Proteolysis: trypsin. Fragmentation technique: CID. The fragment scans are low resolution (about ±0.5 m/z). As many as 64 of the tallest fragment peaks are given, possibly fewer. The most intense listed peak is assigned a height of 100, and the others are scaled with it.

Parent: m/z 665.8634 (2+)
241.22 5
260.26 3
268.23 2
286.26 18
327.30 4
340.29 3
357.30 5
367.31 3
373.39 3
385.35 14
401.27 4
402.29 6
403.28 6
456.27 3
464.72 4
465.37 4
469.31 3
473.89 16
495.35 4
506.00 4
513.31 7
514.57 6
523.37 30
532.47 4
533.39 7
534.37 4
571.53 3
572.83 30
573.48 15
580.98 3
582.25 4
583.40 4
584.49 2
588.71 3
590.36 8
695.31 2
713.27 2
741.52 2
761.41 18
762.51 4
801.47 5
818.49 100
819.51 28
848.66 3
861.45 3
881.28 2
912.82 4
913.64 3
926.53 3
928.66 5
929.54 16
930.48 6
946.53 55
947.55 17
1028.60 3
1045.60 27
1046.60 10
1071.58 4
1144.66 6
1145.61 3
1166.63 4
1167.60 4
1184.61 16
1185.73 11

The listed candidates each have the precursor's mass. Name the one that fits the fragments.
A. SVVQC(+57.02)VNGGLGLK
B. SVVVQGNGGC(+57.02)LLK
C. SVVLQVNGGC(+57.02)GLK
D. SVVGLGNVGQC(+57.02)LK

B

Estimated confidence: secure
Labelled peaks: 260.26 [y2] | 373.39 [y3] | 533.39 [y4] | 590.36 [y5] | 761.41 [y7] | 818.49 [y8] | 946.53 [y9] | 473.89 [y9++] | 1045.60 [y10] | 523.37 [y10++] | 1144.66 [y11] | 572.83 [y11++] | 286.26 [b3] | 385.35 [b4] | 513.31 [b5] | 741.52 [b8] | 1071.58 [b11] | 1184.61 [b12] | 801.47 [y8-NH3] | 929.54 [y9-NH3] | 1028.60 [y10-NH3] | 268.23 [b3-H2O] | 367.31 [b4-H2O] | 495.35 [b5-H2O] | 1166.63 [b12-H2O] | 357.30 [a4] | 762.51 [y7 isotope] | 819.51 [y8 isotope] | 947.55 [y9 isotope] | 1046.60 [y10 isotope] | 1145.61 [y11 isotope] | 1185.73 [b12 isotope]